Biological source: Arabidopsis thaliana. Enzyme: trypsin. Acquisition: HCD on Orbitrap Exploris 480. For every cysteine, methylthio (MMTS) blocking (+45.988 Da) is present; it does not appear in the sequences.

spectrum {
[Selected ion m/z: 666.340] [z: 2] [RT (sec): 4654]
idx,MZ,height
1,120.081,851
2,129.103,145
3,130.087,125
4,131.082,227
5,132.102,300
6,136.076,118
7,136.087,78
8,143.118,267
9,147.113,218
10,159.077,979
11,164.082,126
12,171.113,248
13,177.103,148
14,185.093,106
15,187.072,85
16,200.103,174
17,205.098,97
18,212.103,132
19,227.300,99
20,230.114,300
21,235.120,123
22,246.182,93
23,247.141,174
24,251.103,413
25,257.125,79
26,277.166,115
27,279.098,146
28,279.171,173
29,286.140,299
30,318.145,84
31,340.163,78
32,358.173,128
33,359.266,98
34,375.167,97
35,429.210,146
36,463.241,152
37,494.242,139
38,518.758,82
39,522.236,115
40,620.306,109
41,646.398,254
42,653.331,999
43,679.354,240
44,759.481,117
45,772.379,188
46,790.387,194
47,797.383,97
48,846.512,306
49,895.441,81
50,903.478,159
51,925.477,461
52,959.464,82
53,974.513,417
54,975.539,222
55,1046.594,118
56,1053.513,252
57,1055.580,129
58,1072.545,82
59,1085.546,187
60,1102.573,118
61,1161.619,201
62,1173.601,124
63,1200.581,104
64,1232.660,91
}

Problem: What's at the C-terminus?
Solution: It is leucine or isoleucine (L/I).

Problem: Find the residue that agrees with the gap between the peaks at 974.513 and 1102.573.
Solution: They sit 128.060 apart, and that matches glutamine (Q) (residue mass 128.059).

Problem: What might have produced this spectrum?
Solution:
- TGAQAIHPGYGFL: 99%

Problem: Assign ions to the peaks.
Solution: 653.331 = y6, 159.077 = b2, 120.081 = immonium F, 974.513 = y9, 132.102 = y1, 230.114 = b3, 1053.513 = b11, 679.354 = b7, 131.082 = a2, 790.387 = y7, 1085.546 = y10-NH3, 200.103 = internal AQ, 279.171 = y2, 903.478 = y8, 177.103 = internal GF-CO, 429.210 = b5, 212.103 = b3-H2O, 358.173 = b4, 1173.601 = y11, 235.120 = internal HP, 136.076 = immonium Y, 1102.573 = y10, 522.236 = internal PGYGF, 1200.581 = b12, 205.098 = internal GF, 375.167 = internal PGYG, 318.145 = internal PGY, 257.125 = internal GAQ, 340.163 = b4-H2O

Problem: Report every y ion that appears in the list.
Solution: y1, y2, y6, y7, y8, y9, y10 and y11.

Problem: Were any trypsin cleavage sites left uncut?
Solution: The peptide contains none.

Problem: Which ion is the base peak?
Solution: The ion y6 accounts for m/z 653.331: the last 6 residues (PGYGFL), charge 1+.